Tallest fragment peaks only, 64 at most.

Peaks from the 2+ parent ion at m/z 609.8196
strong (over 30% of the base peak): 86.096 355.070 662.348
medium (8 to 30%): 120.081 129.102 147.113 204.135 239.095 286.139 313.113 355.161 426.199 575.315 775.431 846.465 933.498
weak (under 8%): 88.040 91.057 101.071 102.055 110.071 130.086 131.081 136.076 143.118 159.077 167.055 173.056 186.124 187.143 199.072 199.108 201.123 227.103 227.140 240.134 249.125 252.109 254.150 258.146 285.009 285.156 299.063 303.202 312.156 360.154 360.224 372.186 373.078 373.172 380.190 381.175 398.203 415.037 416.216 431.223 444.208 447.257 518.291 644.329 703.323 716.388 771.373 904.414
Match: DGLSAISGASGVGK, 99%
Mods: none
Formula: C50H87N15O20
Matched intensity: 68%
Backbone bonds with an ion: 12 of 13
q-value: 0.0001
Source protein: DNA repair protein RecN (recN, O25943)
Protein positions: 29-42
Stretches of unproven order: D1-G2
Labelled peaks: 147.113: y1, 204.135: y2, 303.202: y3, 360.224: y4, 447.257: y5, 518.291: y6, 575.315: y7, 662.348: y8, 775.431: y9, 846.465: y10, 933.498: y11, 173.056: b2, 286.139: b3, 373.172: b4, 444.208: b5, 644.329: b7, 129.102: y1-H2O, 130.086: y1-NH3, 186.124: y2-H2O, 355.161: b4-H2O, 426.199: b5-H2O, 88.040: a1, 258.146: a3, 416.216: a5, 131.081: internal SA-CO, 159.077: internal SA, 201.123: internal LS, 86.096: Imm-L/I

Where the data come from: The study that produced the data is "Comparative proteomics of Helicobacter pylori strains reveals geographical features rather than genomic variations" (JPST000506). Conditions of this sample: organism: Helicobacter pylori. Enzyme used for proteolysis: trypsin.